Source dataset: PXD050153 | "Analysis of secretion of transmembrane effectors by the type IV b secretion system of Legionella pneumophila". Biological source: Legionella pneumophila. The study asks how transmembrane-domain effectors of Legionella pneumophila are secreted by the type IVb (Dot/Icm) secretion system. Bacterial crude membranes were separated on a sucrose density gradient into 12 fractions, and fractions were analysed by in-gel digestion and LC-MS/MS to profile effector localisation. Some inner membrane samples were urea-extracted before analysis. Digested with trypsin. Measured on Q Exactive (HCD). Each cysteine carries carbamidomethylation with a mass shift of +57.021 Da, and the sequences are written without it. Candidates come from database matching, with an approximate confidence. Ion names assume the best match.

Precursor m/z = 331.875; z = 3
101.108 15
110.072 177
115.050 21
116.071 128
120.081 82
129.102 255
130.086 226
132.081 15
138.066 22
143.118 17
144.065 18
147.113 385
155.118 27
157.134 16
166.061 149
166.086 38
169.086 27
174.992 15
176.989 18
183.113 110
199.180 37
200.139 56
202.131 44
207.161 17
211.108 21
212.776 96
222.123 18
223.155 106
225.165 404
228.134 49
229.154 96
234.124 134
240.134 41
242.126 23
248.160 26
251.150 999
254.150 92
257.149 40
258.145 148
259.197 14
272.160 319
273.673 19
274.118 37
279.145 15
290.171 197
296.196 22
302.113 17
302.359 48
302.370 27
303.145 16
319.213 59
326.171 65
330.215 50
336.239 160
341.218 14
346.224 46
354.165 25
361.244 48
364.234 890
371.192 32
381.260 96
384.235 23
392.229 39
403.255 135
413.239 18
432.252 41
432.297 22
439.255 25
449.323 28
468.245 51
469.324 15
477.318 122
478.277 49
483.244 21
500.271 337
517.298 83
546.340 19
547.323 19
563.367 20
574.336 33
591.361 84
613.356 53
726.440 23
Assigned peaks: K immonium (101.108), H immonium (110.072), y1-H2O (129.102), y1-NH3 (130.086), y1 (147.113), internal IN-CO (200.139), y3++ (202.131), a2 (223.155), internal IN (228.134), internal LE[+14.0157]-CO (229.154), b2 (251.150), internal LE[+14.0157] (257.149), y2-H2O (272.160), y2 (290.171), a3 (336.239), internal IIN (341.218), b3-H2O (346.224), b3 (364.234), internal NLE[+14.0157] (371.192), y3 (403.255), y7-NH3++ (432.252), a4 (449.323), b4 (477.318), internal HIIN (478.277), y4-NH3 (500.271), y4 (517.298), a5 (563.367), b5-NH3 (574.336), b5 (591.361), y5-NH3 (613.356), y6-NH3 (726.440)
Candidate peptides:
1) IHIINLE[+14.0157]K (90%)
Bonds covered: 6 of 7
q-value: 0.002
Protein match: Small ribosomal subunit protein uS2 (rpsB, Q5ZUS8)
Species: Legionella pneumophila
Measured neutral mass: 992.603 Da
Residues the ladder does not order: I1-H2